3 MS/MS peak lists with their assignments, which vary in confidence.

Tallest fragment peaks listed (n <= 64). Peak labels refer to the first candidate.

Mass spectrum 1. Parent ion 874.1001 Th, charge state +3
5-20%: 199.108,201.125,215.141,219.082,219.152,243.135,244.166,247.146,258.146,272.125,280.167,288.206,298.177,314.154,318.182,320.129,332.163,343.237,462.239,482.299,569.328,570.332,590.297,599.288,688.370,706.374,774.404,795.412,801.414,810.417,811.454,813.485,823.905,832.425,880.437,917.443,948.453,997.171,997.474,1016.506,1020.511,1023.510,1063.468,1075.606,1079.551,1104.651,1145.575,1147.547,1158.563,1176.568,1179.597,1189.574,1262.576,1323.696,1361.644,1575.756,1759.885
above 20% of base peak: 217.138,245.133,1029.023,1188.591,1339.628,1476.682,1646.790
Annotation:
  199.11 internal TP
  201.13 internal IS
  217.14 a2
  219.08 internal SM
  245.13 b2
  258.15 y2-H2O
  280.17 internal PTV-H2O
  298.18 internal PTV
  314.15 b3-H2O
  320.13 internal SMT
  332.16 b3
  462.24 y3
  482.30 internal PTVIA
  590.30 y4
  823.91 y13++
  880.44 y14++
  948.45 y7
  1020.51 y17-NH3++
  1029.02 y17++
  1063.47 y8
  1079.55 y18++
  1158.56 y9-H2O
  1176.57 y9
  1179.60 y20-H2O++
  1188.59 y20++
  1339.63 y10
  1476.68 y11
  1575.76 y12
  1646.79 y13
  1759.89 y14
Proposed sequence: MISMTPTVIAVHYLDQTEQWEK - confident, 99%
Cleavages seen: 14 of 21 | Protein match: Complement C3 (C3, A0A9L0RG95) | Order not shown by the fragments: M1-I2, P6-V8, Q16-E18, W20-K22

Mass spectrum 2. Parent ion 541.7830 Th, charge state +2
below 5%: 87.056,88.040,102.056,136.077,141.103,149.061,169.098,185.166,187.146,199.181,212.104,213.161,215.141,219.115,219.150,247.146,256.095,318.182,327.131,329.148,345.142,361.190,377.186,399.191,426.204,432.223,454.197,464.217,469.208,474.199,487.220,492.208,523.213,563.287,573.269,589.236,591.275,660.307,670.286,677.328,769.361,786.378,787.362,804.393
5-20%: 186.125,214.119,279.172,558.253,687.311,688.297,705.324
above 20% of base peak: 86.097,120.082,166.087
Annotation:
  86.10 imm(L/I)
  87.06 a1
  88.04 imm(D)
  120.08 imm(F)
  166.09 y1
  185.17 internal VI-CO
  186.13 a2
  213.16 internal VI
  214.12 b2
  219.12 internal AF
  219.15 internal FV-CO
  247.15 internal FV
  279.17 y2
  318.18 internal AFV
  329.15 b3
  345.14 internal DGTA
  377.19 internal GTAF
  469.21 b5-H2O
  487.22 b5
  558.25 b6
  677.33 a7
  687.31 b7-H2O
  688.30 b7-NH3
  705.32 b7
  786.38 b8-H2O
  787.36 b8-NH3
  804.39 b8
Proposed sequence: NVDGTAFVIF - confident, 99%
Cleavages seen: 7 of 9 | Protein match: Complement C3 (C3, A0A9L0RG95) | Order not shown by the fragments: N1-V2, G4-T5

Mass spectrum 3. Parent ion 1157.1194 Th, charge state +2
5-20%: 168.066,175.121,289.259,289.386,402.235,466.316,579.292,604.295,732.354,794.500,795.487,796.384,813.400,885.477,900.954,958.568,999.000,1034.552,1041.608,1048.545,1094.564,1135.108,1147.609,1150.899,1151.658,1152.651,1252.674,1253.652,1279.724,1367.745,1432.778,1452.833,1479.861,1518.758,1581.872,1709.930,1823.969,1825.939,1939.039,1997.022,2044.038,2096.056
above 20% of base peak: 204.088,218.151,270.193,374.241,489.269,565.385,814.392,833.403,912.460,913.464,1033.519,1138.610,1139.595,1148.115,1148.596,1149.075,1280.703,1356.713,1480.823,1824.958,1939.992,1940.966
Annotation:
  218.15 y2
  270.19 b2
  374.24 y4
  466.32 b4
  489.27 y5
  565.39 b5
  604.30 y6
  732.35 y7
  795.49 b7
  833.40 y8
  999.00 b19++
  1033.52 y10
  1048.55 b20++
  1148.12 precursor-H2O++
  1148.60 precursor-NH3++
  1152.65 b11
  1280.70 b12
  1367.75 b13
  1452.83 a14
  1480.82 b14
  1518.76 y15
  1581.87 b15
  1709.93 b16
  1824.96 b17
  1939.99 b18
  1997.02 b19
  2044.04 y20
  2096.06 b20
Proposed sequence: RIPVVTQ(+0.98)GSNVQSLTQDDGVAK - possible, 60%; or RIPVVTQGSNVQ(+0.98)SLTQDDGVAK - unlikely, 30%; or RIPVVTQGSN(+0.98)VQSLTQDDGVAK - unlikely, 10%
Protein match: Complement C3 (C3, A0A9L0RG95)

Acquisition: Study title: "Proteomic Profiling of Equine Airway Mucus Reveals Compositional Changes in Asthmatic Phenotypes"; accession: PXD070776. Source species: Equus caballus. Alcian Blue precipitation of mucus from cell-free BALF, resolubilisation, dialysis, FASP with Lys-C/trypsin digestion, C18 StageTip desalting; nano-LC (PepMap C18, 50 cm) on Q Exactive HF, data-dependent top-15, label-free quantification. Sample conditions: material: airway mucus from bronchoalveolar lavage fluid; extract: Alcian Blue precipitated mucus pellet, FASP tryptic digest. Digest: trypsin. Mass spectrometer Q Exactive HF, fragmentation HCD.